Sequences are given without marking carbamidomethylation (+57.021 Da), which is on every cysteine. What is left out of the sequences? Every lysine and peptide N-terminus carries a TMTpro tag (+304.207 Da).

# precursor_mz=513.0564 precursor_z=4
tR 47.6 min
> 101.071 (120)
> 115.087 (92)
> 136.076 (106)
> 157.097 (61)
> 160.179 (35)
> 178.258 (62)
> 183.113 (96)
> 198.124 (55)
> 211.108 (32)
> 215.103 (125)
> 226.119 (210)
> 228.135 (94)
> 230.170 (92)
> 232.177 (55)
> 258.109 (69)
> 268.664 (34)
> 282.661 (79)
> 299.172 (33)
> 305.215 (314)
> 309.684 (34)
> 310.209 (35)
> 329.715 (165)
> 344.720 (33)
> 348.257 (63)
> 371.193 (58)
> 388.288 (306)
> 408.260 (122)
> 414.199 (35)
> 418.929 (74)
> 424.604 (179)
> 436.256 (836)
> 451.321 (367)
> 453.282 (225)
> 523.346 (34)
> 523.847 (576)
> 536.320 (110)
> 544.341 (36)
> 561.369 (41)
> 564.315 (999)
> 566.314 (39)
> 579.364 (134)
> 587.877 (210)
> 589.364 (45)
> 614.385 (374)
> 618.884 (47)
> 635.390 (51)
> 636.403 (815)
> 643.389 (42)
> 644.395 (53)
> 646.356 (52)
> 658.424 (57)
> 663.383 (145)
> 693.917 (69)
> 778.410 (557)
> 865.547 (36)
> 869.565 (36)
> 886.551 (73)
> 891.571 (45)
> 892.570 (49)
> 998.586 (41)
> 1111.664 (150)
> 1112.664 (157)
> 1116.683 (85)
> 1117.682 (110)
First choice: MQVDPQKYK
Match probability: 99%
Mods: only the fixed ones; Molecular formula: C74[13C]21H156N16[15N]6O24S; Calculated monoisotopic mass: 2048.1910 Da; Explained intensity: 70%; Cleavages seen: 8 of 8; From protein: Solute carrier family 25 member 3 (Slc25a3, Q8VEM8); Residues: 88-96
Identified fragments: 451.321: y1; 614.385: y2; 523.847: y3++; 587.877: y4++; 636.403: y5++; 424.604: y5+++; 693.917: y6++; 436.256: b1; 564.315: b2; 663.383: b3; 778.410: b4; 579.364: y4-NH3++; 646.356: b3-NH3; 408.260: a1; 536.320: a2; 635.390: a3; 198.124: int PQ-CO; 215.103: int VD; 226.119: int PQ; 228.135: int QV; 561.369: int QK; 658.424: int PQK; 101.071: Q immonium; 136.076: Y immonium; 305.215: intact tag

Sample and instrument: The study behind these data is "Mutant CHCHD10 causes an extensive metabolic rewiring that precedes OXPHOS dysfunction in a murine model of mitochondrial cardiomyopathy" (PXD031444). Sample: Mus musculus. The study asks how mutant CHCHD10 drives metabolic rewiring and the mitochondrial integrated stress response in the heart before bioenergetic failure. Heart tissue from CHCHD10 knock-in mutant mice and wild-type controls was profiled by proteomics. Recorded for this sample: material: heart. Proteolysis was carried out with trypsin. Mass spectrometer Orbitrap Fusion Lumos, fragmentation HCD.